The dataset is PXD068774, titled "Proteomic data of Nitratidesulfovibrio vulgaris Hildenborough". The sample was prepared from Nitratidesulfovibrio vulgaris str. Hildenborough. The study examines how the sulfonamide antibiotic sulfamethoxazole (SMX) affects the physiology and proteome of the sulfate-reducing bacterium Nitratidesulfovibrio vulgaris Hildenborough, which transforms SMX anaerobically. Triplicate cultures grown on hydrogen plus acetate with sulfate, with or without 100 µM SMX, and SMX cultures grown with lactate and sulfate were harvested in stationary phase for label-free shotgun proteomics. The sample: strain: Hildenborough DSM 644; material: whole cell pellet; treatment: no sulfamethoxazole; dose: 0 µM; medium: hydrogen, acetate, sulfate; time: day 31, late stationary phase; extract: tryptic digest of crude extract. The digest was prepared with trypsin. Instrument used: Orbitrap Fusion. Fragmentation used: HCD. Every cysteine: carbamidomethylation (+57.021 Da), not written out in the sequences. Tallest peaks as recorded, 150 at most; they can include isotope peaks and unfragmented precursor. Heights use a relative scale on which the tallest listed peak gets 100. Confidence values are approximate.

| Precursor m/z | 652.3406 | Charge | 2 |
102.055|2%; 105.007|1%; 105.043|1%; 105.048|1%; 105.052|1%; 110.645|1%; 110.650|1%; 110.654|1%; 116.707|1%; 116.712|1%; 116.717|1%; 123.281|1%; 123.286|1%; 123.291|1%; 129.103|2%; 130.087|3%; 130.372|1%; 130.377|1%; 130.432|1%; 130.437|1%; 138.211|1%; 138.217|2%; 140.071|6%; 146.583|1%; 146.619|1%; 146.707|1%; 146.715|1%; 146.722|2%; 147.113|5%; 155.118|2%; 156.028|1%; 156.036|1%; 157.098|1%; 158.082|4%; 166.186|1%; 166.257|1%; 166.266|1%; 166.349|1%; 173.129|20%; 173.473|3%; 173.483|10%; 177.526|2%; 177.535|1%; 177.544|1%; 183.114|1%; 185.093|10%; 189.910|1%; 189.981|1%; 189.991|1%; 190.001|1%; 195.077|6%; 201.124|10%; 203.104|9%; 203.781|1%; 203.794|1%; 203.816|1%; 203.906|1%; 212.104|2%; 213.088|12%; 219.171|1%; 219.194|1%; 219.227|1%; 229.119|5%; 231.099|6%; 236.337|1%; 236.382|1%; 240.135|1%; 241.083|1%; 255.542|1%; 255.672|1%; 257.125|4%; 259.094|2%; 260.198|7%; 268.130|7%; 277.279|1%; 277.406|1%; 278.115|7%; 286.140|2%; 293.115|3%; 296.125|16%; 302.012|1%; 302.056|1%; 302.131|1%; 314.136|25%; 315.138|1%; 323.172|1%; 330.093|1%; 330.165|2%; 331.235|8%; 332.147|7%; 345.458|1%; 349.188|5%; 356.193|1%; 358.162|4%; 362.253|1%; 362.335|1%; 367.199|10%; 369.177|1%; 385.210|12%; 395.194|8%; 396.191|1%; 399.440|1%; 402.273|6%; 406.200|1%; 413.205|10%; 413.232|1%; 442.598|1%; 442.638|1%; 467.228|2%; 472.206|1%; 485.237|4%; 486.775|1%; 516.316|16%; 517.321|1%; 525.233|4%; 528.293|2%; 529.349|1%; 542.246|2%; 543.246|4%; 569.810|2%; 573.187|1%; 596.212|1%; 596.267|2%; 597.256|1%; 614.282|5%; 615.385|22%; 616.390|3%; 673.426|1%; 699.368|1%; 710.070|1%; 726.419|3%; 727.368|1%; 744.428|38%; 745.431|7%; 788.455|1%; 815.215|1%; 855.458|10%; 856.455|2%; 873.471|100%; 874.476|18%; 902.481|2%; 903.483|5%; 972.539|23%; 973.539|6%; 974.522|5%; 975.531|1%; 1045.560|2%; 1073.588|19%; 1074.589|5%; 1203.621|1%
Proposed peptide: ETTVEEVNAALK, very strong
Precursor error: -0.0 ppm; Explained intensity: 65%; Cleavages seen: 10 of 11; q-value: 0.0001; Measured neutral mass: 1302.667 Da
Explained peaks:
- y8, 873.471
- y7, 744.428
- b3-H2O, 314.136
- y9, 972.539
- y6, 615.385
- internal TV-CO, 173.129
- y10, 1073.588
- y8 M+1, 874.476
- y5, 516.316
- b2-H2O, 213.088
- y8-H2O, 855.458
- internal TV, 201.124
- b4-H2O, 413.205
- a2, 203.104
- y3, 331.235
- b3, 332.147
- y2, 260.198
- y7 M+1, 745.431
- y4, 402.273
- y9 M+1, 973.539
- b2, 231.099
- y1, 147.113
- y10 M+1, 1074.589
- internal VE, 229.119
- internal NAA, 257.125
- internal VEE, 358.162
- y7-H2O, 726.419
- y1-NH3, 130.087
- y6 M+1, 616.390
- y1-H2O, 129.103
- internal EE, 259.094
- y8-H2O M+1, 856.455
- a1, 102.055
- y10-H2O++, 528.293
- b5-H2O, 542.246
- internal TVE, 330.165
- y5 M+1, 517.321
- internal TV-H2O, 183.114
- internal EEVN, 472.206
- internal VNAA, 356.193
- internal EE-H2O, 241.083
- y9++, 486.775
- b3-H2O M+1, 315.138